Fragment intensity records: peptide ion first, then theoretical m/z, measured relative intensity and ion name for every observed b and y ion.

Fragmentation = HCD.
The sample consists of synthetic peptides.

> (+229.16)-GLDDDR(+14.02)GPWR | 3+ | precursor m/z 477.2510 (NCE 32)
1. 175.119 / 12 = y1
2. 258.140 / 1 = y4++
3. 287.192 / 2 = b1
4. 343.198 / 23 = y5++
5. 361.198 / 1 = y2
6. 400.276 / 3 = b2
7. 400.712 / 100 = y6++
8. 458.225 / 20 = y7++
9. 486.751 / 7 = b7++
10. 515.739 / 1 = y8++
11. 535.277 / 2 = b8++
12. 628.317 / 10 = b9++
13. 630.330 / 46 = b4
14. 745.357 / 7 = b5

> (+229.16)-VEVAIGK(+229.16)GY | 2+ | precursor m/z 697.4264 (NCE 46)
1. 329.239 / 38 = b1
2. 458.281 / 100 = b2
3. 557.350 / 55 = b3
4. 596.361 / 8 = y3
5. 628.387 / 56 = b4
6. 653.382 / 26 = y4
7. 741.471 / 13 = b5
8. 766.466 / 10 = y5
9. 798.492 / 7 = b6
10. 837.503 / 11 = y6
11. 936.572 / 4 = y7
12. 1065.614 / 3 = y8

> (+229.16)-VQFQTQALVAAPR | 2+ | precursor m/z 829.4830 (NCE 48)
1. 175.119 / 86 = y1
2. 272.172 / 42 = y2
3. 329.239 / 85 = b1
4. 343.209 / 16 = y3
5. 414.246 / 21 = y4
6. 457.297 / 100 = b2
7. 513.314 / 12 = y5
8. 604.366 / 52 = b3
9. 626.398 / 8 = y6
10. 732.424 / 33 = b4
11. 833.472 / 18 = b5
12. 926.542 / 8 = y9
13. 961.530 / 23 = b6
14. 1032.568 / 23 = b7
15. 1145.652 / 7 = b8

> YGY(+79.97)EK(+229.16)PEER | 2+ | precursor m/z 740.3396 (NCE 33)
1. 175.119 / 74 = y1
2. 221.092 / 4 = b2
3. 304.162 / 100 = y2
4. 444.261 / 60 = y5++
5. 464.122 / 10 = b3
6. 475.715 / 4 = b5++
7. 508.782 / 13 = y6++
8. 530.257 / 49 = y4
9. 593.164 / 7 = b4
10. 630.297 / 10 = y7++
11. 658.808 / 26 = y8++
12. 887.515 / 7 = y5
13. 950.422 / 49 = b5
14. 1176.518 / 43 = b7
15. 1305.560 / 30 = b8

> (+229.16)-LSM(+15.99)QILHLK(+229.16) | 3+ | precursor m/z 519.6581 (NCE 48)
1. 313.713 / 27 = y3++
2. 343.254 / 29 = b1
3. 370.255 / 3 = y4++
4. 376.276 / 100 = y1
5. 430.286 / 51 = b2
6. 489.360 / 98 = y2
7. 577.322 / 23 = b3
8. 626.419 / 32 = y3
9. 705.380 / 19 = b4
10. 739.503 / 8 = y4
11. 818.464 / 4 = b5

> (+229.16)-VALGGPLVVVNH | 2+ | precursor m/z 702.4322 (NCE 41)
1. 156.077 / 65 = y1
2. 270.120 / 32 = y2
3. 329.239 / 22 = b1
4. 369.188 / 9 = y3
5. 400.276 / 33 = b2
6. 468.257 / 3 = y4
7. 513.360 / 24 = b3
8. 570.381 / 20 = b4
9. 627.403 / 100 = b5
10. 724.456 / 6 = b6
11. 837.540 / 76 = b7
12. 936.608 / 40 = b8
13. 1035.676 / 12 = b9
14. 1134.745 / 3 = b10
15. 1248.788 / 1 = b11

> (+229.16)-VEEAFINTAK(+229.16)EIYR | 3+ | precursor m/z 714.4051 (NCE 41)
1. 175.119 / 77 = y1
2. 329.239 / 39 = b1
3. 338.182 / 13 = y2
4. 451.266 / 27 = y3
5. 458.281 / 34 = b2
6. 469.287 / 4 = y5++
7. 504.806 / 2 = y6++
8. 555.329 / 5 = y7++
9. 580.309 / 9 = y4
10. 587.324 / 55 = b3
11. 612.351 / 5 = y8++
12. 658.361 / 100 = b4
13. 668.893 / 3 = y9++
14. 777.946 / 3 = y11++
15. 781.453 / 4 = b10++
16. 805.429 / 52 = b5
17. 842.467 / 3 = y12++
18. 845.974 / 4 = b11++
19. 918.513 / 10 = b6
20. 937.567 / 4 = y5
21. 1008.604 / 5 = y6
22. 1032.556 / 4 = b7
23. 1109.652 / 6 = y7
24. 1223.695 / 8 = y8

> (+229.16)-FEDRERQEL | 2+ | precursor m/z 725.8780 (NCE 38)
1. 132.102 / 3 = y1
2. 377.239 / 16 = b1
3. 389.203 / 7 = y3
4. 415.728 / 19 = y6++
5. 473.241 / 8 = y7++
6. 506.281 / 30 = b2
7. 531.780 / 32 = b6++
8. 545.304 / 30 = y4
9. 595.809 / 16 = b7++
10. 621.308 / 96 = b3
11. 660.331 / 100 = b8++
12. 674.347 / 12 = y5
13. 830.448 / 43 = y6
14. 906.452 / 9 = b5
15. 945.475 / 11 = y7

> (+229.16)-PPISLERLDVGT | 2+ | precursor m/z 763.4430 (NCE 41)
1. 120.066 / 5 = y1
2. 177.087 / 5 = y2
3. 327.223 / 10 = b1
4. 424.276 / 3 = b2
5. 511.813 / 25 = b7++
6. 537.360 / 45 = b3
7. 568.355 / 2 = b8++
8. 600.335 / 2 = y11++
9. 624.392 / 67 = b4
10. 625.869 / 100 = b9++
11. 660.367 / 37 = y6
12. 675.403 / 6 = b10++
13. 703.914 / 7 = b11++
14. 737.476 / 47 = b5
15. 789.410 / 7 = y7
16. 866.518 / 39 = b6
17. 902.494 / 11 = y8
18. 989.526 / 20 = y9
19. 1102.610 / 8 = y10
20. 1199.663 / 75 = y11

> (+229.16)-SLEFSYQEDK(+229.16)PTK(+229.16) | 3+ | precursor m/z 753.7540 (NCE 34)
1. 317.202 / 13 = b1
2. 376.276 / 12 = y1
3. 430.286 / 9 = b2
4. 466.321 / 100 = y4++
5. 477.323 / 4 = y2
6. 523.834 / 10 = y5++
7. 559.329 / 18 = b3
8. 574.376 / 33 = y3
9. 588.355 / 5 = y6++
10. 652.385 / 3 = y7++
11. 706.397 / 8 = b4
12. 733.916 / 4 = y8++
13. 777.432 / 4 = y9++
14. 793.429 / 8 = b5
15. 843.443 / 9 = b10++
16. 850.967 / 6 = y10++
17. 915.488 / 3 = y11++
18. 931.634 / 4 = y4
19. 942.493 / 1 = b12++
20. 956.493 / 3 = b6
21. 972.030 / 3 = y12++
22. 1046.661 / 1 = y5
23. 1084.551 / 2 = b7
24. 1175.704 / 1 = y6
25. 1213.594 / 2 = b8
26. 1328.621 / 10 = b9